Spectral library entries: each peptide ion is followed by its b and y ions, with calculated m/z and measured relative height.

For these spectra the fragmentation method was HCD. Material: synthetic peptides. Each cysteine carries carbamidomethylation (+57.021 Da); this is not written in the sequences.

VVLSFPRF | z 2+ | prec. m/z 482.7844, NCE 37
166.086	14	y1
199.144	413	b2
283.658	6	y4++
312.228	14	b3
322.187	16	y2
399.260	5	b4
419.240	239	y3
566.309	184	y4
653.341	641	y5
766.425	999	y6
865.493	113	y7

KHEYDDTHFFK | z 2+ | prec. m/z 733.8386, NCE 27
147.113	34	y1
266.161	129	b2
294.181	143	y2
395.204	55	b3
441.250	102	y3
513.717	93	b8++
558.267	14	b4
587.252	130	b9++
601.262	9	y9++
660.786	178	b10++
669.791	999	y10++
673.294	41	b5
679.356	123	y5
788.321	76	b6
794.383	49	y6
889.369	12	b7
909.410	56	y7
1026.427	59	b8
1072.473	171	y8
1173.496	78	b9
1201.516	315	y9
1320.564	17	b10
1338.575	76	y10

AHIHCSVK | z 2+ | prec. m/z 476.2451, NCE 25
147.113	319	y1
209.103	777	b2
246.181	25	y2
322.187	340	b3
353.658	46	b6++
403.192	29	b7++
440.727	524	y7++
459.246	27	b4
493.244	156	y4
630.303	598	y5
706.309	44	b6
743.387	999	y6
805.377	137	b7

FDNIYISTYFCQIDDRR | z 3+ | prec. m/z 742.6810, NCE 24
166.114	12	y2++
175.119	13	y1
263.103	94	b2
331.220	37	y2
377.146	194	b3
446.247	17	y3
490.230	98	b4
555.261	12	y8++
561.274	10	y4
636.793	22	y9++
653.293	30	b5
687.317	37	y10++
730.833	266	y11++
766.377	17	b6
787.375	373	y12++
868.907	999	y13++
925.449	125	y14++
982.470	181	y15++
1039.984	80	y16++

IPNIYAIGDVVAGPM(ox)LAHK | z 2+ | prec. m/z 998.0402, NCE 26
211.144	82	b2
284.172	195	y2
325.187	638	b3
355.209	101	y3
438.271	489	b4
601.334	238	b5
672.372	694	b6
712.381	157	y6
769.403	409	y7
779.408	73	y15++
785.456	515	b7
840.440	308	y8
842.477	87	b8
924.987	124	b18++
939.508	353	y9
941.498	412	y18++
957.504	290	b9
1038.576	206	y10
1153.603	128	y11
1155.641	177	b11
1210.625	999	y12
1323.709	398	y13
1394.746	332	y14
1557.809	436	y15